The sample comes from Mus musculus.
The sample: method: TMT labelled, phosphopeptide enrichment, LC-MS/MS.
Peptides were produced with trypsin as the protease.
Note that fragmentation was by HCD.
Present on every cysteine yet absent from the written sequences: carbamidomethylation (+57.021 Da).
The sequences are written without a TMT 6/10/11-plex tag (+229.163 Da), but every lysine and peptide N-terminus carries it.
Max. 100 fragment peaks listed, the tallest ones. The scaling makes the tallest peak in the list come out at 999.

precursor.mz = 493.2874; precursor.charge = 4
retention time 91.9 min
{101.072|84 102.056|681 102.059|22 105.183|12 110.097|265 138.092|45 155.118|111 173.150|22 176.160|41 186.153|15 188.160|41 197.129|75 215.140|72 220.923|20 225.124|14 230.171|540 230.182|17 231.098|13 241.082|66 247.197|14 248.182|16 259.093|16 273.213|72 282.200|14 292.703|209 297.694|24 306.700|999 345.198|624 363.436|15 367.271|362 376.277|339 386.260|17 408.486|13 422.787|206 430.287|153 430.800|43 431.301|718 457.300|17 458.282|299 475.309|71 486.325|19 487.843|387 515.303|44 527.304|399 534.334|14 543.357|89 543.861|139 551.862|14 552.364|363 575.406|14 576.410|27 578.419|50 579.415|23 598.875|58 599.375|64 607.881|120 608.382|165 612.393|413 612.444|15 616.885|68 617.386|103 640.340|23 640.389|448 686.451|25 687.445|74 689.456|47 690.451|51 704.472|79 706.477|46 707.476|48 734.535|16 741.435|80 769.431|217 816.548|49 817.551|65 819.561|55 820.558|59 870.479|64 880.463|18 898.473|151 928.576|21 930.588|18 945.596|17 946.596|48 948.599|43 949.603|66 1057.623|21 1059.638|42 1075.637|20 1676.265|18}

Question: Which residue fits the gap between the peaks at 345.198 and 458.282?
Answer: gap=113.084; residue=leucine or isoleucine (L/I); residue mass=113.084

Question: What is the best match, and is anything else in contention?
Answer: DLS[Phospho]LEEIQKK
Estimated confidence: 99%
Lower-ranked matches: none in contention

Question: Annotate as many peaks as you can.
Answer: imm. Q = 101.072 | imm. E = 102.056 | whole tag = 230.171 | internal EE-CO = 231.098 | internal EE-H2O = 241.082 | internal EE = 259.093 | b1 = 345.198 | y2^2 = 367.271 | y1 = 376.277 | y3-NH3^2 = 422.787 | a2 = 430.287 | y3^2 = 431.301 | b2 = 458.282 | internal QK = 486.325 | y4^2 = 487.843 | b3-H3PO4 = 527.304 | y5-H2O^2 = 543.357 | y5^2 = 552.364 | y6-H2O^2 = 607.881 | y6-H2O^2 iso1 = 608.382 | y6^2 = 616.885 | y6^2 iso1 = 617.386 | b4-H3PO4 = 640.389 | b5-H3PO4 = 769.431 | b6-H3PO4 = 898.473